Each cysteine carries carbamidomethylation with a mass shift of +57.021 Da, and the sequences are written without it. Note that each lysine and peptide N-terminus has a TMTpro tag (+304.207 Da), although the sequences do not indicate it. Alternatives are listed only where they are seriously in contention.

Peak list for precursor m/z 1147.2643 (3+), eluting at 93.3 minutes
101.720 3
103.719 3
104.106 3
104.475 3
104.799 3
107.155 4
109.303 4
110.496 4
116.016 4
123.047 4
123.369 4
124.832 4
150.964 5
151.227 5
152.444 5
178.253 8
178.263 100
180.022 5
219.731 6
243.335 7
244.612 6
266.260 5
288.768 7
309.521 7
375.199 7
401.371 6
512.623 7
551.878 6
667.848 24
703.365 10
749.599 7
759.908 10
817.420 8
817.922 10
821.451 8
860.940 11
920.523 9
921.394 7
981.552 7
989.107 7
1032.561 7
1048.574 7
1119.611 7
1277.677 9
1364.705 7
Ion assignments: 667.848 = b10++, 860.940 = b14++, 817.922 = b13++ iso1, 703.365 = b11++, 759.908 = b12++, 1277.677 = y12, 920.523 = y8, 817.420 = b13++, 821.451 = y7, 1048.574 = y9, 1364.705 = y13, 1119.611 = y10, 375.199 = y3
Best hit: RDPLASTSSDALDSLQNSGTAQVFSLVAER (0.90)
PTMs: only the fixed ones
Error: +4.6 ppm
Cleavages seen: 12 of 29
Protein match: E3 ubiquitin-protein ligase UBR3 (Ubr3, Q5U430)
Location: 1013-1042

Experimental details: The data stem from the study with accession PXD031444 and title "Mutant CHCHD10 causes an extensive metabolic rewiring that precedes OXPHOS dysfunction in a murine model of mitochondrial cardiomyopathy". Derived from Mus musculus. Experimental condition: material: heart. The digesting enzyme was trypsin. Note that the data were acquired on Orbitrap Fusion Lumos with HCD fragmentation.